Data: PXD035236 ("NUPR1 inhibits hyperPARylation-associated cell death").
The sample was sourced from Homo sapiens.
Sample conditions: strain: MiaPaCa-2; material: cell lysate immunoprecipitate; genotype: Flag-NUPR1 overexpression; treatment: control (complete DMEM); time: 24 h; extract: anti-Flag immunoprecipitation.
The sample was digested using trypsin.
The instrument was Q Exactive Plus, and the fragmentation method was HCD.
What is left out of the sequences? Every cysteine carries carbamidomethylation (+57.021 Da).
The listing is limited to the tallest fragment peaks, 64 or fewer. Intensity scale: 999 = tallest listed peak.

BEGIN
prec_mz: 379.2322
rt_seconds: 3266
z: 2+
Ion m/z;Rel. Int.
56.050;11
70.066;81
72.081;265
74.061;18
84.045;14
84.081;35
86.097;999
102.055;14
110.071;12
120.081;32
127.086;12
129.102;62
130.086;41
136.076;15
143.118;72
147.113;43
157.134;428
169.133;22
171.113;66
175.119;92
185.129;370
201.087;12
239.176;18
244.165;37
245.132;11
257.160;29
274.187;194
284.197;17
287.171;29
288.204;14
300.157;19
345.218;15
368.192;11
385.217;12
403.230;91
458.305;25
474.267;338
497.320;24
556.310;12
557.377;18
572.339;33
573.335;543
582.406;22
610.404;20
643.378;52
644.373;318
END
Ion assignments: y1 +R 175.119 | y2 +V 274.187 | y3 +E 403.230 | y4 +A 474.267 | y5 +V 573.335 | y5++ 287.171 | y6 +A 644.373 | b2 +LA 185.129 | b3 +V 284.197 | y2-NH3 257.160 | y3-H2O 385.217 | y5-NH3 556.310 | a2 157.134 | int. AV-CO 143.118 | int. AV 171.113 | int. AE 201.087 | int. VAE 300.157 | immonium V 72.081 | immonium E-H2O 84.045 | immonium L/I 86.097 | immonium E 102.055
Rank 1: LAVAEVR
Estimated probability: 0.99
Calculated monoisotopic mass: 756.4494 Da | Share of listed intensity explained: 85% | Bonds covered: 6 of 6 | Neutral mass: 756.450 Da